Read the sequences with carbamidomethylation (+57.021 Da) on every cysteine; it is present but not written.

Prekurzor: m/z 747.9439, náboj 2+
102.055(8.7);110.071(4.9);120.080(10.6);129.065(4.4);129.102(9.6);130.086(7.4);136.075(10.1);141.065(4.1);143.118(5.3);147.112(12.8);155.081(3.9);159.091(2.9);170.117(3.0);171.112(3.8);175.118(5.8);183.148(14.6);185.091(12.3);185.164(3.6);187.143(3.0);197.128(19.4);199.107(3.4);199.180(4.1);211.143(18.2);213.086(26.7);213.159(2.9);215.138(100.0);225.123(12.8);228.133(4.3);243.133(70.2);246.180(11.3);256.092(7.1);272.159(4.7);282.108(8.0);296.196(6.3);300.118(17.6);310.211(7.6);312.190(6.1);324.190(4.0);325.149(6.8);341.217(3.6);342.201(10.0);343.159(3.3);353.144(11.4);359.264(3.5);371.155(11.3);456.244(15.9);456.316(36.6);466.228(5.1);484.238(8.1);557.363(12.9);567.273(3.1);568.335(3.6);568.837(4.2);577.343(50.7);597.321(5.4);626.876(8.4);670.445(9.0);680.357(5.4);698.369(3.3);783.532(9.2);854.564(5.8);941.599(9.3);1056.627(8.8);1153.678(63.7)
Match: ELVPDSALLTPLVK (99%)
Matched intensity: 82%
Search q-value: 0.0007
Protein's organism: Brugia malayi
Observed mass: 1493.873 Da
Residues whose order the peaks leave open: E1-L2
Explained peaks:
102.055(8.7) [a1];110.071(4.9) [?];120.080(10.6) [?];129.065(4.4) [?];129.102(9.6) [y1-H2O];130.086(7.4) [y1-NH3];136.075(10.1) [?];141.065(4.1) [?];143.118(5.3) [?];147.112(12.8) [y1];155.081(3.9) [?];159.091(2.9) [?];170.117(3.0) [?];171.112(3.8) [internal-TP-CO];175.118(5.8) [?];183.148(14.6) [internal-PL-CO];185.091(12.3) [internal-PD-CO];185.164(3.6) [internal-LV-CO];187.143(3.0) [?];197.128(19.4) [internal-VP];199.107(3.4) [internal-TP];199.180(4.1) [?];211.143(18.2) [internal-PL];213.086(26.7) [internal-PD];213.159(2.9) [internal-LV];215.138(100.0) [a2];225.123(12.8) [b2-H2O];228.133(4.3) [?];243.133(70.2) [b2];246.180(11.3) [y2];256.092(7.1) [?];272.159(4.7) [internal-SAL];282.108(8.0) [internal-PDS-H2O];296.196(6.3) [?];300.118(17.6) [internal-PDS];310.211(7.6) [internal-LVP];312.190(6.1) [internal-LTP];324.190(4.0) [b3-H2O];325.149(6.8) [?];341.217(3.6) [?];342.201(10.0) [b3];343.159(3.3) [?];353.144(11.4) [?];359.264(3.5) [y3];371.155(11.3) [internal-PDSA];456.244(15.9) [?];456.316(36.6) [y4];466.228(5.1) [?];484.238(8.1) [internal-PDSAL];557.363(12.9) [y5];567.273(3.1) [?];568.335(3.6) [y11-H2O++];568.837(4.2) [y11-H2O++ iso1];577.343(50.7) [y11++];597.321(5.4) [internal-PDSALL];626.876(8.4) [y12++];670.445(9.0) [y6];680.357(5.4) [?];698.369(3.3) [?];783.532(9.2) [y7];854.564(5.8) [y8];941.599(9.3) [y9];1056.627(8.8) [y10];1153.678(63.7) [y11]

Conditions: Derived from Brugia malayi. Sample details: material: microfilariae; time: microfilariae; treatment: PNGase F deglycosylation in 18O water; extract: total tryptic peptides (no enrichment). Digestion of the proteins employed trypsin. Data were collected with HCD fragmentation on Q Exactive.